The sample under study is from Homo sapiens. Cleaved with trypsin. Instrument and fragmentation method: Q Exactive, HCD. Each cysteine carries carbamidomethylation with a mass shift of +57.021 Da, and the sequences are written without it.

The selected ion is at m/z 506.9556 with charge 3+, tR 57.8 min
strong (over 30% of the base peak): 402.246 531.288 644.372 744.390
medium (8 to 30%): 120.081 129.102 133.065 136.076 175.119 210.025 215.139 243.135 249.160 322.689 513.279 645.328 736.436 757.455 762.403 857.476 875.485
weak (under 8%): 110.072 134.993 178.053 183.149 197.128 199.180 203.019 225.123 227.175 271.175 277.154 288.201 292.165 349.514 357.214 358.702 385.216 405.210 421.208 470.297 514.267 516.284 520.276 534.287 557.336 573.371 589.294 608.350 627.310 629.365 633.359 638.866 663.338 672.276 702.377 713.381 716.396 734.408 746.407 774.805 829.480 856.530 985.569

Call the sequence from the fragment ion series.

The 3+ precursor at m/z 506.9556 corresponds to a neutral mass of 1517.845 Da.

y fragments, read from the C-terminus, starting with one water and one proton (19.018):
y1 175.119: +156.101 = R
y2 288.201: +113.082 = L/I
y3 402.246: +114.045 = N
y4 531.288: +129.042 = E
y5 644.372: +113.084 = L/I
y6 757.455: +113.083 = L/I
y7 856.530: +99.075 = V
y8 985.569: +129.039 = E
Final y -> MH+: 533.28 = a gap, not read here

b series read N-terminus first; origin at a proton (1.007):
b2 243.135: +242.128 = a gap, perhaps E + L/I, or K + N
b4 534.287: +291.152 = a gap, perhaps K + Y
b5 663.338: +129.051 = E
b6 762.403: +99.065 = V
b7 875.485: +113.082 = L/I

Reading, N- to C-terminus: [gap 242.128][gap 291.152]EVLLENLR (unresolved stretches are given as masses). Each L may be isoleucine.

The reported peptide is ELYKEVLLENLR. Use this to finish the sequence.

The gap of 242.128 is EL, calculated 242.127.
The gap of 291.152 is YK, calculated 291.158.
Total: 1517.845 Da calculated, 1517.845 Da from the precursor.

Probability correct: 0.99
Annotation:
136.08 → imm(Y)
175.12 → y1
199.18 → int. LL-CO
215.14 → a2
225.12 → b2-H2O
227.18 → int. LL
243.14 → b2
249.16 → int. LY-CO
271.18 → y2-NH3
277.15 → int. LY
288.20 → y2
292.17 → int. YK
322.69 → y5^2
357.21 → int. KEV
385.22 → y3-NH3
402.25 → y3
421.21 → int. YKE
470.30 → int. KEVL
513.28 → y4-H2O
514.27 → y4-NH3
516.28 → b4-H2O
520.28 → int. YKEV
531.29 → y4
534.29 → b4
557.34 → y9^2
638.87 → y10^2
644.37 → y5
645.33 → b5-H2O
663.34 → b5
734.41 → a6
744.39 → b6-H2O
757.46 → y6
762.40 → b6
856.53 → y7
857.48 → b7-H2O
875.49 → b7
985.57 → y8